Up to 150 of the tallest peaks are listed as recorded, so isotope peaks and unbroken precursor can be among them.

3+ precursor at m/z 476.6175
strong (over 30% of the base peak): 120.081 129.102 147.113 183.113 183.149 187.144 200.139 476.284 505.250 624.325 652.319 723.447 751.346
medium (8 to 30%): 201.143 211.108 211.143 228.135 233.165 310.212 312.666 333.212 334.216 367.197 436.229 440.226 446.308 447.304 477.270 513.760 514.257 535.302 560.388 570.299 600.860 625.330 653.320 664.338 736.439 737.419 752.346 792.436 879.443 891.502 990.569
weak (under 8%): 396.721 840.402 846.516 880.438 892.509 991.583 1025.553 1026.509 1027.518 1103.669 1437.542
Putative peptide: LNPIVVKEVFNR (confidence 0.99)
Calculated monoisotopic mass: 1426.8296 Da | Bonds covered: 8 of 11 | Residues whose order the peaks leave open: L1-N2, F10-R12
Fragment annotation:
120.08 F immonium
200.14 a2
201.14 a2 M+1
211.11 b2-NH3
228.14 b2
310.21 int(PIV)
396.72 y6^2+
436.23 y3
535.30 y4
600.86 y10^2+
664.34 y5
792.44 y6
891.50 y7
892.51 y7 M+1
990.57 y8
1103.67 y9

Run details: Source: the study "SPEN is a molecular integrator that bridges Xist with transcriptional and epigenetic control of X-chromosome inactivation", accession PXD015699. Organism of origin: Mus musculus. Sample conditions: material: nuclear extract; extract: GFP-trap immunoprecipitate. The sample was digested using trypsin. MS instrument: Q Exactive HF-X | fragmentation: HCD.